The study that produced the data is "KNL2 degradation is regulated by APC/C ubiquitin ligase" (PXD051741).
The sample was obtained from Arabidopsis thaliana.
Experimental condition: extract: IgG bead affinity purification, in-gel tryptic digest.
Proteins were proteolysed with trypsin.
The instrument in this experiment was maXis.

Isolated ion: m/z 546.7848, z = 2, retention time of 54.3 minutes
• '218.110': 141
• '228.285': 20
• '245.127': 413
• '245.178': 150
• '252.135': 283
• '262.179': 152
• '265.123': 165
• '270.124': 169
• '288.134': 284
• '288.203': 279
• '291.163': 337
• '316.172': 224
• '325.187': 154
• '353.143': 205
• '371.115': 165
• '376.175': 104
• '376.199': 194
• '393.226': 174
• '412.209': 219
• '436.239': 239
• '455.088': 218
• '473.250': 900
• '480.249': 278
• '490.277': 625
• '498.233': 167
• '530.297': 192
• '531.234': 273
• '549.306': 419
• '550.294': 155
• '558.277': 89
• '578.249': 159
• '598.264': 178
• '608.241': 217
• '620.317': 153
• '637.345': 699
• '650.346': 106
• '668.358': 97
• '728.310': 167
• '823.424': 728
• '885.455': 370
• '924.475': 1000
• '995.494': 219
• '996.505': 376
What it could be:
1. PATWFPFAR, near certain
Mods: none; Calculated monoisotopic mass: 1091.5553 Da; Bonds covered: 6 of 8; Neutral mass: 1091.555 Da; Residues the ladder does not order: F7-R9
What each peak is: 245.13 = internal FP | 252.14 = b3-H2O | 270.12 = internal TW-H2O | 288.13 = internal TW | 376.20 = y3-NH3 | 393.23 = y3 | 412.21 = y6++ | 473.25 = y4-NH3 | 490.28 = y4 | 620.32 = y5-NH3 | 637.35 = y5 | 823.42 = y6 | 924.48 = y7 | 995.49 = y8